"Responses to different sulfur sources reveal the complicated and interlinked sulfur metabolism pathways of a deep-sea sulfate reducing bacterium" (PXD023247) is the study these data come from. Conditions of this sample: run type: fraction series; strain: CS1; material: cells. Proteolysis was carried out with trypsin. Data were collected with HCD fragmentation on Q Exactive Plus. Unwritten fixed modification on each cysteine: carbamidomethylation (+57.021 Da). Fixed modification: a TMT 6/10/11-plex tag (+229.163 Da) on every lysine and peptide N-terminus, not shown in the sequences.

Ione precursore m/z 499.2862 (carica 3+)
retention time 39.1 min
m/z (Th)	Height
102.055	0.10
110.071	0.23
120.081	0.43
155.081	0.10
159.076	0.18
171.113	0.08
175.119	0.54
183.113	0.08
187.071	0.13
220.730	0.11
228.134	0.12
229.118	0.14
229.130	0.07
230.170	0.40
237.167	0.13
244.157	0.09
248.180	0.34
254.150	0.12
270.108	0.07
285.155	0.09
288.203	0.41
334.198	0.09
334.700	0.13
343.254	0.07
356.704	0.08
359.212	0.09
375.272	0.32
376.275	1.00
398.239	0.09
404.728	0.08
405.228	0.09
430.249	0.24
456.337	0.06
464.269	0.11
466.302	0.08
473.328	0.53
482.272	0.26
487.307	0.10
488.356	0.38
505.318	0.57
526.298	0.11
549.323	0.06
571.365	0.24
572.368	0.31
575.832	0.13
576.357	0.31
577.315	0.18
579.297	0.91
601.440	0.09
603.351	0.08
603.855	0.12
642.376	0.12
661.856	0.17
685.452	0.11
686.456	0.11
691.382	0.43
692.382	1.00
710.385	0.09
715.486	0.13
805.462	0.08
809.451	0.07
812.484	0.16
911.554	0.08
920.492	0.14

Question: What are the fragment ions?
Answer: 102.06 is Imm-E | 230.17 is cleaved tag | 244.16 is y2-H2O++ | 376.28 is y1 | 464.27 is b2 | 487.31 is y2-H2O | 505.32 is y2 | 576.36 is y3 | 579.30 is b3 | 691.38 is y4 | 692.38 is b4 | 805.46 is b5 | 920.49 is b6

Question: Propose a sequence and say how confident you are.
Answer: YADLLDAEK, 0.99

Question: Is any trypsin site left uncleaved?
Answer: No missed sites.